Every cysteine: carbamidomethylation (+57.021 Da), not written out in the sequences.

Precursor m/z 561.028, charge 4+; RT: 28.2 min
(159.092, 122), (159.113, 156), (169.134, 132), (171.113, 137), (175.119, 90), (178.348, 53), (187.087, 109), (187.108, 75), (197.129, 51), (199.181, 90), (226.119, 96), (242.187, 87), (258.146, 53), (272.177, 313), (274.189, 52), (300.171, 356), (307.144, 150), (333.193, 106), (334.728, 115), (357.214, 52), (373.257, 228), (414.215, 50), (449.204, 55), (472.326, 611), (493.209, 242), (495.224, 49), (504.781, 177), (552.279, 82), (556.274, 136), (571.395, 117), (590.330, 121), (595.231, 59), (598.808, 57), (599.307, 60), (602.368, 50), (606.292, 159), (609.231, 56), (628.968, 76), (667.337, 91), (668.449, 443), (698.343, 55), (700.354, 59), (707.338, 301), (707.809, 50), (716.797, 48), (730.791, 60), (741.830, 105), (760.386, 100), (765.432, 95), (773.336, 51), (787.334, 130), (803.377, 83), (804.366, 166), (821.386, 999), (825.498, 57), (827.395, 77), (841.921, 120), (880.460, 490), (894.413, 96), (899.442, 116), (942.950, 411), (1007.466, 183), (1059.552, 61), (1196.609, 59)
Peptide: LGSVSDYSVHHCACPVVVVR (secure)
Matched intensity: 34%; Backbone bonds with an ion: 15 of 19; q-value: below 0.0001; Precursor neutral mass: 2240.083 Da; Residues whose order the peaks leave open: L1-G2, S8-V9, C12-C14
What each peak is:
- y4, 472.326
- y6, 668.449
- y16^2, 942.950
- y3, 373.257
- b2, 171.113
- b14^2, 787.334
- y14^2, 841.921
- y5, 571.395
- y15^2, 899.442
- y6^2, 334.728
- y13^2, 760.386
- y11^2, 667.337
- y1, 175.119
- y16^3, 628.968
- y9, 1059.552
- y10^2 13C, 599.307
- y10, 1196.609
- y10^2, 598.808
- b3, 258.146
- b4, 357.214
- y2, 274.189
Likely interfering peptide: LWNTLGECK (2+, m/z 560.78): b2 300.171, y2 307.144, b3 414.215, y4 493.209, y5 606.292, y6 707.338, y7 821.386, y8 1007.466

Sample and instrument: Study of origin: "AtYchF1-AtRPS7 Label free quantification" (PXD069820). The origin of the sample is Arabidopsis thaliana. Recorded for this sample: material: whole seedlings; time: 11 days old. Enzyme: trypsin. Instrument = Orbitrap Fusion Lumos; fragmentation = HCD.